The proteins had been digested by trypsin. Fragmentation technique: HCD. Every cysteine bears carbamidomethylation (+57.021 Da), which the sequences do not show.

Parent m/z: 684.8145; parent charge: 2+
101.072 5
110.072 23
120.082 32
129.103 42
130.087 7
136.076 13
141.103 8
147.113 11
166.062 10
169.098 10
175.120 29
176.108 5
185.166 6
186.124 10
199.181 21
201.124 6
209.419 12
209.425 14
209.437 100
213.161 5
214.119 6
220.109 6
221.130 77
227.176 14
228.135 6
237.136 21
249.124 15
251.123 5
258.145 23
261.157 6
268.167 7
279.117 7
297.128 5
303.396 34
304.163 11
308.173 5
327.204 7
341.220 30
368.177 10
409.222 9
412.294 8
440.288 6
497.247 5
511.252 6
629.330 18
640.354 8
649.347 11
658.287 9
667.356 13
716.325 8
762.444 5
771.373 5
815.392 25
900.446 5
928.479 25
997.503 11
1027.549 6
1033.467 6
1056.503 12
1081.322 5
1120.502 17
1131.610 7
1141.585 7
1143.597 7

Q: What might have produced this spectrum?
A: TFSDFLM[Oxidation]SYNK
Assignment confidence: near certain

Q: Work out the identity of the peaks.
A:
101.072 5 none
110.072 23 none
120.082 32 F immonium
129.103 42 y1-H2O
130.087 7 y1-NH3
136.076 13 Y immonium
141.103 8 none
147.113 11 y1
166.062 10 none
169.098 10 none
175.120 29 none
176.108 5 none
185.166 6 none
186.124 10 none
199.181 21 none
201.124 6 none
209.419 12 none
209.425 14 none
209.437 100 none
213.161 5 none
214.119 6 none
220.109 6 none
221.130 77 a2
227.176 14 none
228.135 6 none
237.136 21 none
249.124 15 b2
251.123 5 none
258.145 23 none
261.157 6 y2
268.167 7 none
279.117 7 none
297.128 5 none
303.396 34 none
304.163 11 none
308.173 5 none
327.204 7 none
341.220 30 none
368.177 10 none
409.222 9 none
412.294 8 none
440.288 6 none
497.247 5 none
511.252 6 y4
629.330 18 none
640.354 8 none
649.347 11 none
658.287 9 y5
667.356 13 none
716.325 8 none
762.444 5 none
771.373 5 y6
815.392 25 none
900.446 5 none
928.479 25 none
997.503 11 none
1027.549 6 none
1033.467 6 y8
1056.503 12 y9-CH4SO
1081.322 5 none
1120.502 17 y9
1131.610 7 none
1141.585 7 none
1143.597 7 none

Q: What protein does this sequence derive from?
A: Mitochondrial import inner membrane translocase subunit Tim9 (Tim9a, Q9VYD7), residues 20 to 30.

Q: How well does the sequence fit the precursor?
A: That is an error of +5.6 ppm, since the calculated m/z is 684.8107.

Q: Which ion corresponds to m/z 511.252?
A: At m/z 511.252: y4, corresponding to the last 4 residues (SYNK), charge 1+.

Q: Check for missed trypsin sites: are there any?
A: It has none.